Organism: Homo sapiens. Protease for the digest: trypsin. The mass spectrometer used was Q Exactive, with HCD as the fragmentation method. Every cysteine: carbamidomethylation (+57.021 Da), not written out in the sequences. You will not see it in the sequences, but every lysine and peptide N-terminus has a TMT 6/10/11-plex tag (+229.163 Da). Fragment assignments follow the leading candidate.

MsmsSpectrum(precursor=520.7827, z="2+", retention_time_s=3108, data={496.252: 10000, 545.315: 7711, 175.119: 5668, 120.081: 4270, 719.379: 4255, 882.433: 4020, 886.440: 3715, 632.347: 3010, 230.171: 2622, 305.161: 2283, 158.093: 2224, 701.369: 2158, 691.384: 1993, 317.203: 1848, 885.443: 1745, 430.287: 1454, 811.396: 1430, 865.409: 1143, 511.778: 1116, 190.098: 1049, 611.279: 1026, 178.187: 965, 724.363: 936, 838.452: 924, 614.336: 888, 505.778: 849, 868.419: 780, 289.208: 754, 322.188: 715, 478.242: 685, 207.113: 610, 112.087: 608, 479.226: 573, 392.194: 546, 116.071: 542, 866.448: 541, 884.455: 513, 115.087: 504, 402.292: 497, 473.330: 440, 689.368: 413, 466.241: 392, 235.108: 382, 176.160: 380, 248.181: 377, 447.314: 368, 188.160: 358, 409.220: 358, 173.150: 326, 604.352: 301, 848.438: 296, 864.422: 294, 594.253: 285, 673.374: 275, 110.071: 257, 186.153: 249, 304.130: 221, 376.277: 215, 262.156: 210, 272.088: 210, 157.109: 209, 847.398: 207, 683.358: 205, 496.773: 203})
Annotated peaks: y1 175.119, y2 322.188, y3 409.220, y4 496.252, y5 611.279, y6 724.363, b1 317.203, b2 430.287, b3 545.315, b4 632.347, b5 719.379, b6 866.448, y1-H2O 157.109, y1-NH3 158.093, y2-NH3 305.161, y3-NH3 392.194, y4-H2O 478.242, y4-NH3 479.226, y5-NH3 594.253, b4-H2O 614.336, b5-H2O 701.369, b6-H2O 848.438, a1 289.208, a2 402.292, a4 604.352, a5 691.384, a6 838.452, prec-H2O++ 511.778, internal SF-CO 207.113, internal SF 235.108, imm R-NH3 112.087, imm F 120.081, intact tag 230.171
Proposed sequence: SIDSSFR
How sure: secure, 99%
Modifications: only the fixed ones | Formula: C42[13C]4H74N11[15N]O15 | Theoretical neutral mass: 1039.5501 Da | Precursor error: +0.7 ppm | Matched intensity: 73% | Backbone bonds with an ion: 6 of 6 | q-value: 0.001 | Species: Homo sapiens | Order not fixed by the main ion series: none